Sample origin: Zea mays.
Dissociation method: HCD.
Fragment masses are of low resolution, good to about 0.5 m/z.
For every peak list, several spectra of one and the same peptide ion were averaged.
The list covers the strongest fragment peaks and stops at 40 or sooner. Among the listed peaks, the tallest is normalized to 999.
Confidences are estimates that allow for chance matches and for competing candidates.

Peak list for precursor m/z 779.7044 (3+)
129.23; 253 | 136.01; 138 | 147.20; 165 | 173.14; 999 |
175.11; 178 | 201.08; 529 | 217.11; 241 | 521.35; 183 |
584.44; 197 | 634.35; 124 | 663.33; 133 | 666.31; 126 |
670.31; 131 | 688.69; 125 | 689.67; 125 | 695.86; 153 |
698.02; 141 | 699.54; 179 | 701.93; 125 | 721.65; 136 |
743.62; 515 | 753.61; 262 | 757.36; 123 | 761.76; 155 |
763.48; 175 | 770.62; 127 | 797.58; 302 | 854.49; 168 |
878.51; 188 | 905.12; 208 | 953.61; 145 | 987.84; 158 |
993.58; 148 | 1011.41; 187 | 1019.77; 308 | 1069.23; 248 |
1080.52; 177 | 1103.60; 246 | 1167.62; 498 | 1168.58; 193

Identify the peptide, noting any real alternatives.
1) SLVDNNTAQNLSSDDIEAM[Oxidation]KR | 99%

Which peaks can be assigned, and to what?
173.14 a_2, 201.08 b_2, 1167.62 y_10, 1019.77 y_18 2+, 797.58 y_14 2+, 1069.23 y_19 2+, 905.12 y_16 2+, 584.44 y_10 2+, 1168.58 y_10 13C, 878.51 y_7, 521.35 y_4, 175.11 y_1, 1080.52 y_9, 763.48 y_6, 761.76 y_13 2+, 993.58 y_8, 698.02 y_12 2+